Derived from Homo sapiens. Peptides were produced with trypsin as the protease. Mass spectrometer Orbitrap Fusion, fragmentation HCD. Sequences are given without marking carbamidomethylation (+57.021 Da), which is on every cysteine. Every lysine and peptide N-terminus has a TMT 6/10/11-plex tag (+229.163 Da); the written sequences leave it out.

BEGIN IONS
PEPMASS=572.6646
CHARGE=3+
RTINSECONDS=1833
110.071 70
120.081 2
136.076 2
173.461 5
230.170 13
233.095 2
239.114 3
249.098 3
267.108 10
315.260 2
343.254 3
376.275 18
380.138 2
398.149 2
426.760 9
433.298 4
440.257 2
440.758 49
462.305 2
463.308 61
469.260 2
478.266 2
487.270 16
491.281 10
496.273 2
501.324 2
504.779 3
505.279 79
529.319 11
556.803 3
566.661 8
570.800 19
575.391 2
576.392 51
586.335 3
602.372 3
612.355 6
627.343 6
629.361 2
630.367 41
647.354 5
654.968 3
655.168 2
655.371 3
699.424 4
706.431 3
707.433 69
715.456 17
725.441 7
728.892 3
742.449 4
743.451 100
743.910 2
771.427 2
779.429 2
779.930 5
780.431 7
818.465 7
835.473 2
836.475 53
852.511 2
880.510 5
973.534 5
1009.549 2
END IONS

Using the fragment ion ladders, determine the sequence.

Precursor m/z = 572.6646, charge = 3+, neutral mass = 1714.972 Da.

y ions in order from the C-terminus, measured from water plus a proton (19.018):
y1 376.275: +357.257 = K(+229.16)
y2 463.308: +87.033 = S
y3 576.392: +113.084 = L/I
y4 707.433: +131.041 = M
y5 836.475: +129.042 = E
y6 973.534: +137.059 = H
Between the last y ion and the whole peptide (MH+): 742.45 = residues left unassigned

Starting from a proton (1.007), the b series reads from the N-terminus:
b1 343.254: +342.247 = L/I with the terminal +229.16
b? 529.319: +186.065 = a gap that fits W, or A + D, or E + G (order open)
b? 630.367: +101.048 = T
b? 743.451: +113.084 = L/I
b? 880.510: +137.059 = H
b? 1009.549: +129.039 = E

Combined: L[186.065 Da]TLHEMLSK. These steps give only the mass of each gap. Leu and Ile weigh the same, so both are written L.

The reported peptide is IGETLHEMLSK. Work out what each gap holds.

Gap 186.065 -> GE (186.064)
Peptide mass: 1714.969 Da (calculated).

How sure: near certain, 99%
Peak labels: 376.275 y1, 463.308 y2, 576.392 y3, 707.433 y4, 836.475 y5, 973.534 y6, 487.270 y6^2, 343.254 b1, 529.319 b3, 630.367 b4, 743.451 b5, 880.510 b6, 440.758 b6^2, 1009.549 b7, 505.279 b7^2, 570.800 b8^2, 627.343 b9^2, 818.465 y5-H2O, 478.266 y6-H2O^2, 612.355 b4-H2O, 725.441 b5-H2O, 496.273 b7-H2O^2, 315.260 a1, 501.324 a3, 602.372 a4, 715.456 a5, 852.511 a6, 566.661 parent-H2O^3, 239.114 internal HE-CO, 249.098 internal HE-H2O, 267.108 internal HE, 380.138 internal HEM-H2O, 398.149 internal HEM, 110.071 immonium H, 230.170 intact tag